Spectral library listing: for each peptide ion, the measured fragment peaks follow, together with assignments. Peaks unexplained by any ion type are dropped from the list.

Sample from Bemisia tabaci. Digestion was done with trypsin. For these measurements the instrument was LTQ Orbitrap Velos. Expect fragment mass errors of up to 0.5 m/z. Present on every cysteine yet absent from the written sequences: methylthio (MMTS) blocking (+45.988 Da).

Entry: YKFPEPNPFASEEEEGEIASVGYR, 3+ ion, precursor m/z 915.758
494.32	15	y_4
581.23	51	y_5
582.25	15	y_5 13C
652.35	100	y_6
653.32	26	y_6 13C
665.43	11	b_5
765.43	43	y_7
766.42	23	y_7 13C
833.48	18	b_14^2
876.42	18	b_7 or y_8-H2O
894.35	21	y_8
895.32	15	y_8 13C
897.69	22	b_15^2
935.22	13	y_17^2
951.37	61	y_9
952.42	28	y_9 13C
981.95	12	b_17-H2O^2
990.70	21	b_17^2
1038.39	16	b_18-H2O^2
1041.03	29	y_19^2
1047.59	49	b_18^2
1074.03	16	b_19-H2O^2
1080.37	30	y_10
1081.47	20	y_10 13C
1126.38	11	b_20^2
1154.09	34	y_21^2
1167.12	16	b_21-H2O^2
1176.01	16	b_21^2
1191.42	16	b_10
1192.39	11	b_10 13C
1204.32	8	b_22^2
1209.41	17	y_11
1210.43	14	y_11 13C
1227.61	28	y_22^2
1338.44	8	y_12
1339.47	7	y_12 13C
Confidence: 0.99

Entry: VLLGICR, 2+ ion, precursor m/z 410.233
185.13	19	a_2
213.17	27	b_2
304.48	3	y_5^2
326.50	8	b_3
437.33	2	y_3
494.26	26	y_4
496.38	2	b_5
607.27	100	y_5
608.26	4	y_5 13C
Confidence: 0.99

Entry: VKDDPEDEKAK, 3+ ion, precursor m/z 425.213
147.02	3	y_1
228.27	3	b_2
400.13	15	b_7^2
409.01	100	y_7^2
458.32	34	b_4
459.37	6	b_4 13C
475.33	2	y_4
523.86	25	y_9^2
587.73	9	y_10^2
590.27	10	y_5
591.29	2	y_5 13C
719.43	2	y_6
799.35	2	b_7
Confidence: 0.99